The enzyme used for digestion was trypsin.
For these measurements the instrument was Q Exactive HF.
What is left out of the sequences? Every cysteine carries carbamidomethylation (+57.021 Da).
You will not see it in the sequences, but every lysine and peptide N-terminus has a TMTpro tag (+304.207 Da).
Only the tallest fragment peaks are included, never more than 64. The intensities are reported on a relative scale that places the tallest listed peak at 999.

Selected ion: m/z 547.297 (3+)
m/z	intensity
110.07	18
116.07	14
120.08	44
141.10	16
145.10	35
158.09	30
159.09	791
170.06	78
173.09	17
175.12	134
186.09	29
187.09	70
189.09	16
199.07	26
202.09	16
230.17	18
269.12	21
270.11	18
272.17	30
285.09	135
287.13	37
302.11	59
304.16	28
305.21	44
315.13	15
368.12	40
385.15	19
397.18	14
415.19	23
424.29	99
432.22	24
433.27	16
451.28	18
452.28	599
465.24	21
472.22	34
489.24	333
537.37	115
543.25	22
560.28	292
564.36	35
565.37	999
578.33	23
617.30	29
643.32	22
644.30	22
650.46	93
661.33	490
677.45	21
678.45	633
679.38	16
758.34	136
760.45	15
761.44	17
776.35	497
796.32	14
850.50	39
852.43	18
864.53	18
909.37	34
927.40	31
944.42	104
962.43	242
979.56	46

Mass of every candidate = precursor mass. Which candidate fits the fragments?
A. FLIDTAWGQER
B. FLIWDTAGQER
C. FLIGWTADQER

Candidate B, FLIWDTAGQER. b and y ions with a match: 8 for A, 13 for B and 7 for C.

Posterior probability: 99%
Identified fragments: imm. F 120.08, internal TA-CO 145.10, y1-NH3+ 158.09, imm. W 159.09, internal TA 173.09, y1+ 175.12, internal GQ 186.09, y2-NH3+ 287.13, internal WD 302.11, y2+ 304.16, cleaved tag 305.21, internal GQE 315.13, y3-NH3+ 415.19, a1+ 424.29, y3+ 432.22, b1+ 452.28, y4-NH3+ 472.22, y4+ 489.24, a2+ 537.37, y5-NH3+ 543.25, y5+ 560.28, b2+ 565.37, y6-H2O+ 643.32, y6-NH3+ 644.30, a3+ 650.46, y6+ 661.33, b3+ 678.45, y7-H2O+ 758.34, y7+ 776.35, b4+ 864.53, y8-H2O+ 944.42, y8+ 962.43, b5+ 979.56